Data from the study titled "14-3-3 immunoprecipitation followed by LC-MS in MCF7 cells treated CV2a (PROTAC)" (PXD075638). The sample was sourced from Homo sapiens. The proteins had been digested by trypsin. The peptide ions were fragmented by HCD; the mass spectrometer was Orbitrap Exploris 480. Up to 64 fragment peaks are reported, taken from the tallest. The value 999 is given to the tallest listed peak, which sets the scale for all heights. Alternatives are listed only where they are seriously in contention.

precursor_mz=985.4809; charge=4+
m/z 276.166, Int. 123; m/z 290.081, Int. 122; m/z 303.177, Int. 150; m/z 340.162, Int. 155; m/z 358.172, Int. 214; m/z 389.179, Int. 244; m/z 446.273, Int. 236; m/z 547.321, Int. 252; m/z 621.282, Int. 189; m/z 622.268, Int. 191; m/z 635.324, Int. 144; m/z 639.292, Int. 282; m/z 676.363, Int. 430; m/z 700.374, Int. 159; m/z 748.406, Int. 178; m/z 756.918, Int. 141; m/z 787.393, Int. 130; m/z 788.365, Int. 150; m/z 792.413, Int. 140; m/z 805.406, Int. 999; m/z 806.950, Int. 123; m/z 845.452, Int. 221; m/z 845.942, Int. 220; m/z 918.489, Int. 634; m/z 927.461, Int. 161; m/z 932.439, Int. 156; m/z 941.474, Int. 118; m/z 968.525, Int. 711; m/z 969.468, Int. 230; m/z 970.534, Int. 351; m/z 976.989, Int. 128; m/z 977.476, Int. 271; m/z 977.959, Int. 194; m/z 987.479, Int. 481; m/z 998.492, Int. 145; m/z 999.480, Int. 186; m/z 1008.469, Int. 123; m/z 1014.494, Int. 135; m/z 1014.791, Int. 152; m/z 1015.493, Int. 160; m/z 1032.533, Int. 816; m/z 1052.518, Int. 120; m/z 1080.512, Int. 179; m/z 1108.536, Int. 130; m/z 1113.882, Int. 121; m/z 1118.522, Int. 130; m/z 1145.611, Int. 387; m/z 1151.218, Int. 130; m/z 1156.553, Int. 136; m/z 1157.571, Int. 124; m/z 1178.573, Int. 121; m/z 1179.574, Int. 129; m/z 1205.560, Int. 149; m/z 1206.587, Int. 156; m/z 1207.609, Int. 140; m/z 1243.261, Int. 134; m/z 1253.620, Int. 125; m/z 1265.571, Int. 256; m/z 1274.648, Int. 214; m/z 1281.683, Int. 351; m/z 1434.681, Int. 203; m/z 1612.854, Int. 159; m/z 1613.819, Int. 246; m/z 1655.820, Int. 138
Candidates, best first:
* QMELHPDKPPILLVAGKDDM[Oxidation]EMC[Carbamidomethyl]ELNLEETGLTR, probability 50%
* QMELHPDKPPILLVAGKDDMEM[Oxidation]C[Carbamidomethyl]ELNLEETGLTR, probability 40%
Positional isomers that this scan does not fully resolve.
Organism: Homo sapiens; Measured neutral mass: 3937.894 Da
Peak annotations for the first candidate: 276.166 (y2), 290.081 (internal C[Carbamidomethyl]E), 446.273 (y4), 547.321 (y5), 621.282 (b5-H2O), 622.268 (b5-NH3), 635.324 (b11-NH3++), 639.292 (b5), 676.363 (y6), 700.374 (b12++), 748.406 (b13-NH3++), 756.918 (b13++), 787.393 (y7-H2O), 805.406 (y7), 918.489 (y8), 987.479 (y26+++), 1032.533 (y9), 1145.611 (y10), 1156.553 (b10-NH3), 1274.648 (y11), 1434.681 (y12)